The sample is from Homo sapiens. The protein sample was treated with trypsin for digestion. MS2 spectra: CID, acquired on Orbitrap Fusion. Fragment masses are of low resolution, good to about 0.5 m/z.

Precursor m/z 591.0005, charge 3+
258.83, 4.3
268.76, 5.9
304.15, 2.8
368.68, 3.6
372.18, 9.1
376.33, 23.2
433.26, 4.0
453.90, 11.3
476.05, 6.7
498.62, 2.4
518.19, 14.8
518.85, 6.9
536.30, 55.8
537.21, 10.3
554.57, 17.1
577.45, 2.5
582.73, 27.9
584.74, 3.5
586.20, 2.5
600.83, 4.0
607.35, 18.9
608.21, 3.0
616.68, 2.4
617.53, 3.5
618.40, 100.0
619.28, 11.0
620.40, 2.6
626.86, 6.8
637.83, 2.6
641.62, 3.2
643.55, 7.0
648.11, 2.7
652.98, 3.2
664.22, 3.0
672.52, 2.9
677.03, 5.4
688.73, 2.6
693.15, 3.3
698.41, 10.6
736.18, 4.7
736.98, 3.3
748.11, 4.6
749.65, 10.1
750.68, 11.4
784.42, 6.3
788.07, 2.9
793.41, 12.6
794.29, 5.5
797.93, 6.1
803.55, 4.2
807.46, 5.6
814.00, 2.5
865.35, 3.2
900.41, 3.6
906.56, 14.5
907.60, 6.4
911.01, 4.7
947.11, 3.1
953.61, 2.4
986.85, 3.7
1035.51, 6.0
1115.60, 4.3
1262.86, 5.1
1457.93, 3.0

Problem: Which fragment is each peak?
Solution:
y(1) +K[TMT6plex] 376.33
y(2) +C[Carbamidomethyl] 536.30
y(2) 2+ 268.76
y(3) +A 607.35
y(3) 2+ 304.15
y(4) 2+ +E 368.68
y(5) +E 865.35
y(5) 2+ 433.26
b(5) 793.41
b(6) +I 906.56
b(6) 2+ 453.90
b(7) +E 1035.51
b(9) 2+ +EA 618.40
y(7)-H2O 2+ 554.57
y(2)-H2O or b(7) 2+ 518.19
b(8) 2+ or y(8)-H2O 2+ 582.73
y(2) isotope 537.21
y(3) isotope 608.21
b(5) isotope 794.29
b(6) isotope 907.60

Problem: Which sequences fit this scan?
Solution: [TMT6plex]-FVIGFIEEAC[Carbamidomethyl]K[TMT6plex]
Match probability: 99%

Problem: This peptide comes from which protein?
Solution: Symplekin (SYMPK, Q92797), residues 91 to 101.

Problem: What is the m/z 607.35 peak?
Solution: The identity of the m/z 607.35 peak is y(3): the last 3 residues (ACK), charge 1+.

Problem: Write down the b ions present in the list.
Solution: b5, b6, b7 and b9.

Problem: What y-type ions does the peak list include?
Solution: y1, y2, y3, y4 and y5.